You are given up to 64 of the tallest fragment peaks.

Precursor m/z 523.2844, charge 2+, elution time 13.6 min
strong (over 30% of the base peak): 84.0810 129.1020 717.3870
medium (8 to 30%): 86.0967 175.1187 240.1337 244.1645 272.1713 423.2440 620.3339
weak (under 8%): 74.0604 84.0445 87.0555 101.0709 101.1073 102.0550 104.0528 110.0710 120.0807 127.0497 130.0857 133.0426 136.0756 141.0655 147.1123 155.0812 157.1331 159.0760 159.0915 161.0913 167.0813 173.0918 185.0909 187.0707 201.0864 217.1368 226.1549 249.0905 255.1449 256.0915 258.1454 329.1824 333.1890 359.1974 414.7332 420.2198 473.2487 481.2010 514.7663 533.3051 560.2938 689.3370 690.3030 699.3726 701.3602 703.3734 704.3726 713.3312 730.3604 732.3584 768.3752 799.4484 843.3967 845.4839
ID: AEKPSLSGTR
Estimated confidence: confident, 99%
Formula: C43H76N14O16; Matched intensity: 53%; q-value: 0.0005; From protein: 5MP1/2-like HEAT domain-containing protein (MEDL_25034, A0A8S3RS40); Organism: Mytilus edulis; Precursor neutral mass: 1044.554 Da
Annotation:
717.3870  y7
84.0810  K-NH3 immonium
240.1337  int LSG-H2O
175.1187  y1
86.0967  L/I immonium
620.3339  y6
423.2440  y8 2+
84.0445  E-H2O immonium
173.0918  a2
102.0550  E immonium
359.1974  y7 2+
845.4839  y8
420.2198  y4
699.3726  y7-H2O
533.3051  y5
74.0604  T immonium
201.0864  b2
101.1073  K immonium
514.7663  precursor-NH3 2+
333.1890  y3
414.7332  y8-NH3 2+
258.1454  int LSG
329.1824  b3

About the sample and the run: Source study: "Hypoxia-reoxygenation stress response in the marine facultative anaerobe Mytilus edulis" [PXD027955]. In terms of species, the sample is from Mytilus edulis. Recorded for this sample: material: digestive gland mitochondria; extract: phosphoprotein enrichment; treatment: hypoxia-reoxygenation (10 min anoxia, 15 min reoxygenation). Digestion: trypsin. The mass spectrometer used for acquisition was Q Exactive.